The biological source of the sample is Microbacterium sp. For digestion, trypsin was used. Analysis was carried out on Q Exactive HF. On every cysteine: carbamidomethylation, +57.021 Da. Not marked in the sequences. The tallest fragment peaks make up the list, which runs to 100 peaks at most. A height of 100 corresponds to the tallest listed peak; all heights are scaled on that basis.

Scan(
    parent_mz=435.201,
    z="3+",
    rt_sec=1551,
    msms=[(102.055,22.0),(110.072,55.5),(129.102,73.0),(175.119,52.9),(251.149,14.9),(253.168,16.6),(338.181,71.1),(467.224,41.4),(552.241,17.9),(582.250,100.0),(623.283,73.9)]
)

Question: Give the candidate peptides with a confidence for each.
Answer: IHEDGAVDEYR (99%)

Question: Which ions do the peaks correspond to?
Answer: 102.055 -> imm E | 110.072 -> imm H | 175.119 -> y1 | 251.149 -> b2 | 338.181 -> y2 | 467.224 -> y3 | 552.241 -> b5 | 582.250 -> y4 | 623.283 -> b6